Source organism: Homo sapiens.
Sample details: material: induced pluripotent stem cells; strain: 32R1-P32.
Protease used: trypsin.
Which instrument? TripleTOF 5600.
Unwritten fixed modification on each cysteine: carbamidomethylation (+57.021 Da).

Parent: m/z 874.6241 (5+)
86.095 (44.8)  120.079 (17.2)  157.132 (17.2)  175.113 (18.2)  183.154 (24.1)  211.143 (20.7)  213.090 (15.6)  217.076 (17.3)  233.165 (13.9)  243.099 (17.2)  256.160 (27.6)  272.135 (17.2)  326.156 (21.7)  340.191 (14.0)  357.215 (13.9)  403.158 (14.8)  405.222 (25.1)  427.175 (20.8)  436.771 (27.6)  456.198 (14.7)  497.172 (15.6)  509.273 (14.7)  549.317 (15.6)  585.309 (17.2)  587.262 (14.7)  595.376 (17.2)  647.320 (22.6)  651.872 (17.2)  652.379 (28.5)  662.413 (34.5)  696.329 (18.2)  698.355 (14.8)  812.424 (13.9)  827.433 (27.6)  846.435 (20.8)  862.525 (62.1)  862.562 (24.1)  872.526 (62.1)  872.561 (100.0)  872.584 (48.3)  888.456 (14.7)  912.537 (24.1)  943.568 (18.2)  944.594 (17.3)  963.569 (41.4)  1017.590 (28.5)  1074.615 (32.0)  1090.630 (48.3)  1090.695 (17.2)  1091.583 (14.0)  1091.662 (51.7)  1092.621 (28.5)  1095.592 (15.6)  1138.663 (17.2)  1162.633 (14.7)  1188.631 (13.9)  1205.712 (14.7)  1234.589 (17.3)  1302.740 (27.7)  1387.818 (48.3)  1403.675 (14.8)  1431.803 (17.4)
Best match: ALALTGNQGIEAAMDWLMEHEDDPDVDEPLETPLGHILGR (60%)
Labelled peaks: y8 = 862.525, immonium L/I = 86.095, y9 = 963.569, y10-H2O = 1074.615, y6 = 652.379, y10 = 1092.621, y12 = 1302.740, int(PLGH) = 405.222, y13 = 1431.803, a2 = 157.132, y5 = 595.376, y12^2 = 651.872, y11 = 1205.712